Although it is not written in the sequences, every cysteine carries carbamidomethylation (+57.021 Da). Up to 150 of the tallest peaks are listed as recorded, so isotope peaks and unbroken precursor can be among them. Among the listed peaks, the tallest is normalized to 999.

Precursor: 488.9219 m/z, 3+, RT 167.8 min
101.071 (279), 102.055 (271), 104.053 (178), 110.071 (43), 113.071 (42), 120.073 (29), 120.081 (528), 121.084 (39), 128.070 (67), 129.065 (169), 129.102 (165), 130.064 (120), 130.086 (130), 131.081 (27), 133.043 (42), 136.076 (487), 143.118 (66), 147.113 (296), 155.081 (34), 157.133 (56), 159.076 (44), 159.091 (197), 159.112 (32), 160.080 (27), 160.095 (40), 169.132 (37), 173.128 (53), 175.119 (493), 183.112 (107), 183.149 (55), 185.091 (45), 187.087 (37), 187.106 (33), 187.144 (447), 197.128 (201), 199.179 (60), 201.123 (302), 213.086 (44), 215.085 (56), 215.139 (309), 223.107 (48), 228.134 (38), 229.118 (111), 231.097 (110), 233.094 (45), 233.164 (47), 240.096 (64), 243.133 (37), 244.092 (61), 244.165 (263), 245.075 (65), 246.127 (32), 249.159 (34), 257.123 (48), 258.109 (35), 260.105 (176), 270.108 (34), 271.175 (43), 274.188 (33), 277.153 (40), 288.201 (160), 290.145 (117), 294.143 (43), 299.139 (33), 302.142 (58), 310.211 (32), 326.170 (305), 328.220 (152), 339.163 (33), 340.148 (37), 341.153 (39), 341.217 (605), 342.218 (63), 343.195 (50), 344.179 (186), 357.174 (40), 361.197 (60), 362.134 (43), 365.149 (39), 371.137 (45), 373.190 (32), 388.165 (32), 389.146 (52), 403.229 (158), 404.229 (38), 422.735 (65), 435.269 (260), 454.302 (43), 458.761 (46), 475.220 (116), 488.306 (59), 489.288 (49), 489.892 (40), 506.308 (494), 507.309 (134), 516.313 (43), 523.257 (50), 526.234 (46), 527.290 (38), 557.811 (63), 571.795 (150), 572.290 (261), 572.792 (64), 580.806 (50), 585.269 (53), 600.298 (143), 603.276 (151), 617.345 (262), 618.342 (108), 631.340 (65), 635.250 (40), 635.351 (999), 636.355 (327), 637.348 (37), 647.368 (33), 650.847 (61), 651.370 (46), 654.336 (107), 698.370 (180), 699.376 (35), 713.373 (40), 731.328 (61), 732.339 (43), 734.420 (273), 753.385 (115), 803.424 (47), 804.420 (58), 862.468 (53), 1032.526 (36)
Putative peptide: ITEMQQVEAFLR
How sure: confident
Modified residues: none | Chemical formula: C64H105N17O20S | Calculated mass: 1463.7442 Da | Mass error: -0.3 ppm | Explained intensity: 52% | Taxon: Homo sapiens | Measured neutral mass: 1463.744 Da
Peaks accounted for:
y5 635.35
imm. F 120.08
y4 506.31
y1 175.12
a2 187.14
y5 isotope 636.36
b2 215.14
b3-H2O 326.17
int VE-CO 201.12
imm. Q 101.07
y6 734.42
imm. E 102.06
y5-H2O 617.35
y3 435.27
b2-H2O 197.13
b3 344.18
imm. M 104.05
int MQ 260.11
y2 288.20
b5 603.28
y4 isotope 507.31
b4 475.22
int VE 229.12
int TE 231.10
y7-H2O 2+ 422.74
b6 731.33
b5-H2O 585.27
y7 862.47
int EMQ 389.15
int QQ 257.12
int EMQ-H2O 371.14
int TE-H2O 213.09
int TEM 362.13
y2-NH3 271.18
int QVE 357.17
imm. F isotope 121.08
int QV 228.13
int QVE-H2O 339.16
int MQQ 388.17

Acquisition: This sample is of Homo sapiens origin. The peptides come from proteins digested with trypsin. These are HCD spectra.